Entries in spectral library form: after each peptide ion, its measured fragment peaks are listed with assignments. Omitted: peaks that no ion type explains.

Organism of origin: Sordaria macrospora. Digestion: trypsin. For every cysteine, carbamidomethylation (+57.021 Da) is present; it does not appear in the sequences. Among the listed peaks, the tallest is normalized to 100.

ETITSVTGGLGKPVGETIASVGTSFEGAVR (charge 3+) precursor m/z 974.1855
mass_to_charge: 213.087, rel: 5, assignment: b2-H2O
mass_to_charge: 215.138, rel: 2, assignment: int. TI
mass_to_charge: 231.097, rel: 2, assignment: b2
mass_to_charge: 326.171, rel: 7, assignment: b3-H2O
mass_to_charge: 383.192, rel: 4, assignment: y7^2
mass_to_charge: 402.248, rel: 8, assignment: y4
mass_to_charge: 427.216, rel: 5, assignment: b4-H2O
mass_to_charge: 445.228, rel: 2, assignment: b4
mass_to_charge: 531.286, rel: 4, assignment: y5
mass_to_charge: 613.314, rel: 8, assignment: b6-H2O
mass_to_charge: 678.357, rel: 12, assignment: y6
mass_to_charge: 714.360, rel: 4, assignment: b7-H2O
mass_to_charge: 765.387, rel: 15, assignment: y7
mass_to_charge: 828.401, rel: 2, assignment: b9-H2O
mass_to_charge: 866.436, rel: 13, assignment: y8
mass_to_charge: 905.444, rel: 6, assignment: y9-H2O
mass_to_charge: 923.458, rel: 100, assignment: y9
mass_to_charge: 941.492, rel: 4, assignment: b10-H2O
mass_to_charge: 1022.524, rel: 15, assignment: y10
mass_to_charge: 1109.556, rel: 38, assignment: y11
mass_to_charge: 1162.581, rel: 4, assignment: y12-H2O
mass_to_charge: 1180.595, rel: 43, assignment: y12
mass_to_charge: 1293.657, rel: 7, assignment: y13
mass_to_charge: 1580.783, rel: 2, assignment: y16
mass_to_charge: 1776.931, rel: 10, assignment: y18
mass_to_charge: 2290.178, rel: 16, assignment: y24
Certainty: 99%

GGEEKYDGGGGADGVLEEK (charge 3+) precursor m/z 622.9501
mass_to_charge: 129.102, rel: 61, assignment: y1-H2O
mass_to_charge: 136.075, rel: 27, assignment: imm Y
mass_to_charge: 186.087, rel: 10, assignment: int. GGA
mass_to_charge: 244.091, rel: 9, assignment: b3
mass_to_charge: 258.145, rel: 28, assignment: y2-H2O
mass_to_charge: 272.123, rel: 9, assignment: int. DGV
mass_to_charge: 276.154, rel: 23, assignment: y2
mass_to_charge: 387.185, rel: 27, assignment: y3-H2O
mass_to_charge: 405.199, rel: 27, assignment: y3
mass_to_charge: 518.282, rel: 66, assignment: y4
mass_to_charge: 674.372, rel: 70, assignment: y6
mass_to_charge: 789.397, rel: 100, assignment: y7
mass_to_charge: 860.443, rel: 8, assignment: y8
mass_to_charge: 893.348, rel: 8, assignment: b9
mass_to_charge: 1007.404, rel: 30, assignment: b11
mass_to_charge: 1031.515, rel: 67, assignment: y11
Certainty: 99%

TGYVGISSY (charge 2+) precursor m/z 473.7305
mass_to_charge: 72.082, rel: 16, assignment: imm V
mass_to_charge: 74.061, rel: 10, assignment: a1
mass_to_charge: 86.097, rel: 31, assignment: imm L/I
mass_to_charge: 136.076, rel: 89, assignment: imm Y
mass_to_charge: 143.118, rel: 8, assignment: int. GI-CO
mass_to_charge: 147.077, rel: 14, assignment: int. SS-CO
mass_to_charge: 159.076, rel: 9, assignment: b2
mass_to_charge: 171.113, rel: 7, assignment: int. GI
mass_to_charge: 175.071, rel: 29, assignment: int. SS
mass_to_charge: 182.081, rel: 100, assignment: y1
mass_to_charge: 235.144, rel: 6, assignment: int. YV-CO
mass_to_charge: 240.135, rel: 4, assignment: int. GIS-H2O
mass_to_charge: 251.103, rel: 7, assignment: y2-H2O
mass_to_charge: 258.145, rel: 4, assignment: int. GIS
mass_to_charge: 263.141, rel: 4, assignment: int. YV
mass_to_charge: 269.113, rel: 36, assignment: y2
mass_to_charge: 320.162, rel: 6, assignment: int. GYV
mass_to_charge: 322.140, rel: 31, assignment: b3
mass_to_charge: 338.136, rel: 10, assignment: y3-H2O
mass_to_charge: 356.145, rel: 9, assignment: y3
mass_to_charge: 377.182, rel: 4, assignment: int. GYVG
mass_to_charge: 450.236, rel: 7, assignment: a5
mass_to_charge: 460.220, rel: 14, assignment: b5-H2O
mass_to_charge: 478.232, rel: 13, assignment: b5
Certainty: 98%

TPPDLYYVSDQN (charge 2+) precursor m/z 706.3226
mass_to_charge: 133.061, rel: 85, assignment: y1
mass_to_charge: 136.076, rel: 33, assignment: imm Y
mass_to_charge: 171.113, rel: 20, assignment: a2
mass_to_charge: 175.071, rel: 13, assignment: int. SD-CO
mass_to_charge: 199.108, rel: 13, assignment: b2
mass_to_charge: 203.066, rel: 46, assignment: int. SD
mass_to_charge: 243.109, rel: 37, assignment: y2-H2O
mass_to_charge: 244.093, rel: 100, assignment: y2-NH3
mass_to_charge: 261.120, rel: 38, assignment: y2
mass_to_charge: 310.139, rel: 39, assignment: int. PPD
mass_to_charge: 326.172, rel: 15, assignment: int. PDL
mass_to_charge: 331.125, rel: 35, assignment: int. SDQ
mass_to_charge: 359.120, rel: 21, assignment: y3-NH3
mass_to_charge: 376.148, rel: 11, assignment: y3
mass_to_charge: 423.223, rel: 40, assignment: int. PPDL
mass_to_charge: 446.152, rel: 23, assignment: y4-NH3
mass_to_charge: 463.178, rel: 18, assignment: y4
mass_to_charge: 506.261, rel: 11, assignment: b5-H2O
mass_to_charge: 524.271, rel: 20, assignment: b5
mass_to_charge: 586.288, rel: 44, assignment: int. PPDLY
mass_to_charge: 669.324, rel: 39, assignment: b6-H2O
mass_to_charge: 687.332, rel: 34, assignment: b6
mass_to_charge: 749.352, rel: 32, assignment: int. PPDLYY
mass_to_charge: 832.384, rel: 35, assignment: b7-H2O
mass_to_charge: 850.397, rel: 65, assignment: b7
mass_to_charge: 931.457, rel: 42, assignment: b8-H2O
mass_to_charge: 949.467, rel: 41, assignment: b8
Certainty: 99%

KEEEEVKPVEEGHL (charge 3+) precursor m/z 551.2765
mass_to_charge: 169.133, rel: 17, assignment: int. PV-CO
mass_to_charge: 195.087, rel: 4, assignment: int. GH
mass_to_charge: 197.128, rel: 9, assignment: int. PV
mass_to_charge: 228.171, rel: 7, assignment: int. VK
mass_to_charge: 240.134, rel: 7, assignment: b2-H2O
mass_to_charge: 241.082, rel: 7, assignment: int. EE-H2O
mass_to_charge: 241.117, rel: 5, assignment: b2-NH3
mass_to_charge: 258.144, rel: 5, assignment: b2
mass_to_charge: 259.092, rel: 9, assignment: int. EE
mass_to_charge: 269.160, rel: 15, assignment: y2
mass_to_charge: 326.180, rel: 15, assignment: y3
mass_to_charge: 388.135, rel: 9, assignment: int. EEE
mass_to_charge: 390.698, rel: 22, assignment: y7^2
mass_to_charge: 437.210, rel: 4, assignment: y4-H2O
mass_to_charge: 455.221, rel: 14, assignment: y4
mass_to_charge: 517.174, rel: 5, assignment: int. EEEE
mass_to_charge: 566.257, rel: 11, assignment: y5-H2O
mass_to_charge: 584.266, rel: 26, assignment: y5
mass_to_charge: 627.257, rel: 6, assignment: b5-H2O
mass_to_charge: 628.245, rel: 14, assignment: b5-NH3
mass_to_charge: 645.273, rel: 14, assignment: b5
mass_to_charge: 649.293, rel: 21, assignment: int. PVEEGH
mass_to_charge: 683.333, rel: 21, assignment: y6
mass_to_charge: 716.347, rel: 15, assignment: a6
mass_to_charge: 726.330, rel: 8, assignment: b6-H2O
mass_to_charge: 727.310, rel: 9, assignment: b6-NH3
mass_to_charge: 744.340, rel: 33, assignment: b6
mass_to_charge: 780.387, rel: 100, assignment: y7
mass_to_charge: 872.438, rel: 9, assignment: b7
mass_to_charge: 908.474, rel: 8, assignment: y8
Certainty: 99%